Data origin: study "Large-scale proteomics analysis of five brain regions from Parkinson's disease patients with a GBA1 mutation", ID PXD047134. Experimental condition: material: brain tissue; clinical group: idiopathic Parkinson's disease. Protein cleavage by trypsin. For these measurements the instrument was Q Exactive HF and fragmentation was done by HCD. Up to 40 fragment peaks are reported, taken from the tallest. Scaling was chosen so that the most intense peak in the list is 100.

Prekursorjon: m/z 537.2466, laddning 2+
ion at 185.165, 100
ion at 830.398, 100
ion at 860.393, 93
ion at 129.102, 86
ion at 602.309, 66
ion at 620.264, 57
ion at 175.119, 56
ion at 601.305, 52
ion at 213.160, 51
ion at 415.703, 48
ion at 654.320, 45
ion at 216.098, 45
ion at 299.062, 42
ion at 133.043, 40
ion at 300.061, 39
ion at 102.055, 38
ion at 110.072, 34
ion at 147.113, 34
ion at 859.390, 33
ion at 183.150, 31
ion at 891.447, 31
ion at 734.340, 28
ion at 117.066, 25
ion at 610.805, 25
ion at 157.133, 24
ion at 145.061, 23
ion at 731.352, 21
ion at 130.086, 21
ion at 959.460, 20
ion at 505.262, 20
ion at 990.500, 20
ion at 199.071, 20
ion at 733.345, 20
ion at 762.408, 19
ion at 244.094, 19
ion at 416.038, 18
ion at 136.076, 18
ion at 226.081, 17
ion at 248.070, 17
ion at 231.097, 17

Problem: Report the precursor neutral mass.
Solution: (m/z − 1.00728) × 2 = 1072.479 Da.

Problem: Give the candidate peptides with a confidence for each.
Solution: NEPLSNEDR
How sure: 99%

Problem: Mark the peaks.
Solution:
102.055: imm(E)
175.119: y1
216.098: a2
226.081: b2-H2O
244.094: b2
415.703: y7^2
620.264: y5
733.345: y6
830.398: y7

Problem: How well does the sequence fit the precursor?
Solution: By calculation the m/z is 537.2465, which means an error of +0.1 ppm.

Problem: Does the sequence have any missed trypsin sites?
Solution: Missed sites: 0.

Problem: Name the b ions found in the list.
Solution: b2.

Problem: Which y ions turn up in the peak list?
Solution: y1, y5, y6 and y7.